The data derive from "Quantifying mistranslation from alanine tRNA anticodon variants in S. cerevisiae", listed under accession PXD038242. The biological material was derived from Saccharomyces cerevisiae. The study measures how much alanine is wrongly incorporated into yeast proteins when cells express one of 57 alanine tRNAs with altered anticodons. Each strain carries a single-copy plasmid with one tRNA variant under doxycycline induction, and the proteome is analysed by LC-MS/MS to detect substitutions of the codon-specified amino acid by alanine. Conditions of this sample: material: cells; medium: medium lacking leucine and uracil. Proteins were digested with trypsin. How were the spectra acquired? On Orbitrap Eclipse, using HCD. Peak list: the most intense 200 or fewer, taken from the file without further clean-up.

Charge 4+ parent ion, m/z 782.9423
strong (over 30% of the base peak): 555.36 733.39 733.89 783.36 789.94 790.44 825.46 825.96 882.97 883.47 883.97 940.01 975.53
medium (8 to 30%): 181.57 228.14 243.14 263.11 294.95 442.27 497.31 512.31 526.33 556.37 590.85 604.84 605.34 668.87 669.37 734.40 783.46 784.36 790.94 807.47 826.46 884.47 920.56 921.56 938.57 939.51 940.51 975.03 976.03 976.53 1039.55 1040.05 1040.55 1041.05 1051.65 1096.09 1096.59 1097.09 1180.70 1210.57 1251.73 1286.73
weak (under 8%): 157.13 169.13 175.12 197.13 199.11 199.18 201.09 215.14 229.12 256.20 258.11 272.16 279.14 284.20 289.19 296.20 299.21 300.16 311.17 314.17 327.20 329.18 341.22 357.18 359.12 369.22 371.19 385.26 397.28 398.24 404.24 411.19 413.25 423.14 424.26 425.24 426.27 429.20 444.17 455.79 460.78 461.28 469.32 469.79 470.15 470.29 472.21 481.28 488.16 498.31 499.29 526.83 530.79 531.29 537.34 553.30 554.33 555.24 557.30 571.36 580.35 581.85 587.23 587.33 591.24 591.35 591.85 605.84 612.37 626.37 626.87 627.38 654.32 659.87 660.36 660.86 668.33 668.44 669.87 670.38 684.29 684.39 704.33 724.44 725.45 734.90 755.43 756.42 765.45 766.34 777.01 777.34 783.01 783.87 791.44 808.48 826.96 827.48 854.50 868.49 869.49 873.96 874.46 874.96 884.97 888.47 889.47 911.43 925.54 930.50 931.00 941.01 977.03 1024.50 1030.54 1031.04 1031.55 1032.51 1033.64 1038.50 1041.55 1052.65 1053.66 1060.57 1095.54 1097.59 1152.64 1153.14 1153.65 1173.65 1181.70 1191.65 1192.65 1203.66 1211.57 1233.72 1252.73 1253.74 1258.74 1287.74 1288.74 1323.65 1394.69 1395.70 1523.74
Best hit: AGVVK(ac)GK(ac)TLLEAIDAIEQPSRPTDK(ac)PLR (prob. 0.45)
Peak labels: y1 = 175.12, y3 = 385.26, y4 = 555.36, y7 = 868.49, y10++ = 604.84, y11++ = 668.87, y12++ = 733.39, y13++ = 789.94, y14++ = 825.46, y15++ = 882.97, y16++ = 939.51, y17++ = 975.03, y18++ = 1039.55, y19++ = 1096.09, y20++ = 1152.64, b3 = 228.14, b4 = 327.20, b5 = 497.31, b6 = 554.33, b7 = 724.44, b8++ = 413.25, b9 = 938.57, b9++ = 469.79, b10 = 1051.65, b10++ = 526.33, b11 = 1180.70, b11++ = 590.85, b12 = 1251.73, b12++ = 626.37, y10-NH3 = 1191.65, y11-H2O++ = 659.87, y11-NH3++ = 660.36, y15-H2O++ = 873.96, y15-NH3++ = 874.46, y16-H2O++ = 930.50, y18-H2O++ = 1030.54, b8-H2O = 807.47, b8-H2O++ = 404.24, b9-H2O = 920.56, b9-H2O++ = 460.78, b10-H2O = 1033.64, b11-H2O++ = 581.85, b12-H2O = 1233.72, a4 = 299.21, a5 = 469.32, int TL-H2O = 197.13, int PT = 199.11, int EA = 201.09, int TL = 215.14, int ID = 229.12, int LE = 243.14, int EQ = 258.11, int K(ac)T = 272.16, int AID = 300.16, int GK(ac)T-H2O = 311.17, int LEA = 314.17, int GK(ac)T = 329.18, int IEQ = 371.19, int K(ac)GK(ac) = 398.24, int GVVK(ac) = 426.27, int EAID = 429.20, int GK(ac)TL = 442.27, int K(ac)GK(ac)T = 499.29, int PSRPTD = 654.32, b9-H2O++ isotope = 461.28, b9++ isotope = 470.29, b5 isotope = 498.31, b10++ isotope = 526.83, y4 isotope = 556.37, b11++ isotope = 591.35, b11++ 2nd isotope = 591.85, y10++ isotope = 605.34, y10++ 2nd isotope = 605.84, b12++ isotope = 626.87, b12++ 2nd isotope = 627.38, y11-NH3++ isotope = 660.86, y11++ isotope = 669.37, y11++ 2nd isotope = 669.87, y11++ 3rd isotope = 670.38, b7 isotope = 725.45, y12++ isotope = 733.89, y12++ 2nd isotope = 734.40, y12++ 3rd isotope = 734.90, y13++ isotope = 790.44, y13++ 2nd isotope = 790.94, y13++ 3rd isotope = 791.44, b8-H2O isotope = 808.48, y14++ isotope = 825.96, y14++ 2nd isotope = 826.46, y14++ 3rd isotope = 826.96, y15-NH3++ isotope = 874.96, y15++ isotope = 883.47, y15++ 2nd isotope = 883.97, y15++ 3rd isotope = 884.47, b9-H2O isotope = 921.56, y16-H2O++ isotope = 931.00, y16++ isotope = 940.01, y16++ 2nd isotope = 940.51, y16++ 3rd isotope = 941.01, y17++ isotope = 975.53, y17++ 2nd isotope = 976.03, y17++ 3rd isotope = 976.53, y18-H2O++ isotope = 1031.04, y18-H2O++ 2nd isotope = 1031.55, y18++ isotope = 1040.05, y18++ 2nd isotope = 1040.55, y18++ 3rd isotope = 1041.05, b10 isotope = 1052.65, b10 2nd isotope = 1053.66, y19++ isotope = 1096.59, y19++ 2nd isotope = 1097.09, y19++ 3rd isotope = 1097.59, y20++ isotope = 1153.14, y20++ 2nd isotope = 1153.65, b11 isotope = 1181.70, y10-NH3 isotope = 1192.65, b12 isotope = 1252.73, b12 2nd isotope = 1253.74